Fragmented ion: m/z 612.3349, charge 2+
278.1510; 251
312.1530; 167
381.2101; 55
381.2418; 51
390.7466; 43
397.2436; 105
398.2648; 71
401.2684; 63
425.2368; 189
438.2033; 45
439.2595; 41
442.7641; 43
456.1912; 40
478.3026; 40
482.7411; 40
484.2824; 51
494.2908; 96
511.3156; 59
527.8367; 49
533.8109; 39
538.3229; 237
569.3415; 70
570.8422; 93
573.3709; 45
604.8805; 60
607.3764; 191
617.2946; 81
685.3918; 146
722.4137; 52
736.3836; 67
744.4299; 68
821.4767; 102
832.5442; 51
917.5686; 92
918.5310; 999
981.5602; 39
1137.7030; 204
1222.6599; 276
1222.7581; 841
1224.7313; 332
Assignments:
* 381.2101 = y3
* 494.2908 = y4
* 607.3764 = y5
* 722.4137 = y6
* 821.4767 = y7
* 918.5310 = y8
* 617.2946 = b5
* 278.1510 = a2
* 312.1530 = int PVD
* 425.2368 = int PVDI
* 538.3229 = int PVDIL
* 685.3918 = int PVDILF
Call: [Carbamidomethyl]-TFPVDILFSK
Confidence in the match: likely
Measured neutral mass: 1222.655 Da

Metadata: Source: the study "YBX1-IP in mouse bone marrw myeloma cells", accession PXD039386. The sample analysed here came from Mus musculus. Proteins interacting with YBX1 were immunoprecipitated from total lysate of mouse bone marrow myeloma cells using a YBX1 antibody and identified by mass spectrometry. Recorded for this sample: material: bone marrow myeloma cells; treatment: immunoprecipitation with anti-YBX1 antibody; extract: YBX1 immunoprecipitate, in-gel trypsin digest. The protease used was trypsin. How were the spectra acquired? On Q Exactive HF, using CID.